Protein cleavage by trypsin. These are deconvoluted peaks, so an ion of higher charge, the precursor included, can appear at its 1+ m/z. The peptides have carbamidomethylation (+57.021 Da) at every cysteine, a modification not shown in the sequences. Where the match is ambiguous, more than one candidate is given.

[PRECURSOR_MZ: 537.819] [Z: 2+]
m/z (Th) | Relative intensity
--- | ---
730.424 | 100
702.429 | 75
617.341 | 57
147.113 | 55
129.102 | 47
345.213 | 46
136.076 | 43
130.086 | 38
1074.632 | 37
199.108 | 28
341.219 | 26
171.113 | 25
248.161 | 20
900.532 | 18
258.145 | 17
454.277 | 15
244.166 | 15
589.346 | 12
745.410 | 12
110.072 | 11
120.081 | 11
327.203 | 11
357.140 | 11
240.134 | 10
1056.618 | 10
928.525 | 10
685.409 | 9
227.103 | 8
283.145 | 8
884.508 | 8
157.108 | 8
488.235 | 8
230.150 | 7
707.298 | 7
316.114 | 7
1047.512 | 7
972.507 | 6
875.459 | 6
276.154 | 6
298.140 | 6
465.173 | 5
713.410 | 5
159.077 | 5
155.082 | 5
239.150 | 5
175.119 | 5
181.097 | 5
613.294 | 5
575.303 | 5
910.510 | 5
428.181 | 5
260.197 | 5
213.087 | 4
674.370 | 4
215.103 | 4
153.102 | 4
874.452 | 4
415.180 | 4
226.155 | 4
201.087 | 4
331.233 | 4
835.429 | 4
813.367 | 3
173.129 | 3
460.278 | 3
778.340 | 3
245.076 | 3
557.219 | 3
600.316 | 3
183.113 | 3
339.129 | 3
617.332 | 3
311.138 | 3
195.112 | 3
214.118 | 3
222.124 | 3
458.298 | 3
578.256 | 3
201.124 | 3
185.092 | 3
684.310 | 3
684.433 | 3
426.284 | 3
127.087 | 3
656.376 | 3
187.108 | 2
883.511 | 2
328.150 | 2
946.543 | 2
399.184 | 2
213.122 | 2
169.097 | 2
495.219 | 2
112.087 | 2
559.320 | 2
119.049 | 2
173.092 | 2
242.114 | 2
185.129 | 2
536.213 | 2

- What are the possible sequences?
  - RPSIYLPTK [99%]

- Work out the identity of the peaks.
  147.113 y(1)+ +K | 248.161 y(2)+ +T | 345.213 y(3)+ +P | 458.298 y(4)+ +L | 454.277 b(4)+ | 617.341 b(5)+ +Y | 730.424 b(6)+ +L | 928.525 b(8)+ +PT | 129.102 y(1)-H2O+ | 130.086 y(1)-NH3+ | 230.150 y(2)-H2O+ | 327.203 y(3)-H2O+ | 600.316 b(5)-NH3+ | 910.510 b(8)-H2O+ | 426.284 a(4)+ | 589.346 a(5)+ | 702.429 a(6)+ | 900.532 a(8)+ | 1074.632 precursor+ | 171.113 int. PT-CO | 173.129 int. SI-CO | 181.097 int. PT-H2O | 183.113 int. SI-H2O | 185.092 int. PS | 199.108 int. PT | 201.124 int. SI | 112.087 R-NH3 immonium | 136.076 Y immonium

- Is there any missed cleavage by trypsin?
  Zero missed sites.

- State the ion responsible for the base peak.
  m/z 730.424 is identified as b(6)+, representing the first 6 residues (RPSIYL), charge 1+.

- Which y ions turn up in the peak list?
  y1, y2, y3 and y4.

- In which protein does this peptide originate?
  DET1- and DDB1-associated protein 1 (LOC118266430, A0A2H1UZR6, Spodoptera frugiperda), residues 33 to 41 (other genes whose proteins hold it: 1).